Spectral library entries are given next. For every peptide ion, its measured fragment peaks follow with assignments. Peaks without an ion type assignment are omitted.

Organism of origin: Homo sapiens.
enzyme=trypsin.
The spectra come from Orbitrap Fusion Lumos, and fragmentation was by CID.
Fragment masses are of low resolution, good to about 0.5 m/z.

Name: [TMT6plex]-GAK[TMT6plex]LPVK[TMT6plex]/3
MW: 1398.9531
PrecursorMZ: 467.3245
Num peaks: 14
358.22 57 b2
376.29 23 y1
377.30 4 y1 iso1
414.78 100 b4++
461.49 38 parent-H2O+++
475.40 8 y2
503.86 5 b6-H2O++
512.88 22 b6++
521.93 38 y5++
572.39 85 y3
573.42 13 y3 iso1
685.53 13 y4
686.49 2 y4 iso1
828.60 4 b4
Est. probability: 98%

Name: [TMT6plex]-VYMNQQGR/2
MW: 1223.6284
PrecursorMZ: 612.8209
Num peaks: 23
301.21 16 a1
329.26 31 b1
360.14 4 y3
471.30 3 y4-NH3
492.34 33 b2
585.26 5 y5-NH3
602.39 9 y5
603.70 13 parent-H2O++
623.36 24 b3
716.34 2 y6-NH3
733.40 21 y6
734.35 3 y6 iso1
737.44 30 b4
738.49 2 b4 iso1
837.50 4 a5
865.43 24 b5
866.43 2 b5 iso1
879.34 4 y7-NH3
896.42 100 y7
897.32 8 y7 iso1
975.47 3 b6-H2O
993.59 17 b6
1050.53 18 b7
Est. probability: 99%

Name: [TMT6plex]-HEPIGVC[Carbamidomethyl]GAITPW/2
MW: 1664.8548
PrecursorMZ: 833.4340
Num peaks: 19
302.15 44 y2
403.14 24 y3
496.27 11 b2
575.90 26 b9++
632.35 28 b10++
673.89 67 b11-H2O++
682.83 61 b11++
706.50 13 b4
731.39 20 b12++
763.46 6 b5
804.40 14 y7
805.45 8 y7 iso1
862.51 27 b6
1022.47 6 b7
1150.55 14 b9
1263.66 65 b10
1346.72 28 b11-H2O
1364.67 100 b11
1365.80 13 b11 iso1
Est. probability: 99%

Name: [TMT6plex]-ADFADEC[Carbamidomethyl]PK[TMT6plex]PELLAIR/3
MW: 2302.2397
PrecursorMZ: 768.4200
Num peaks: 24
416.22 28 b2
563.26 8 b3
585.43 13 y5
633.54 54 y9++
697.34 17 y6-NH3
713.68 83 y10++
747.04 70 b9++
749.32 100 b5
750.39 46 b5 iso1
762.73 14 parent-H2O+++
778.26 75 y11++
811.54 29 y7
835.69 8 y12++
860.14 47 b11++
878.36 22 b6
879.48 9 b6 iso1
916.59 18 b12++
944.79 70 y14++
973.25 46 b13++
1002.51 20 y15++
1008.76 68 b14++
1010.45 9 a7
1065.20 38 b15++
1265.92 6 y9
Est. probability: 99%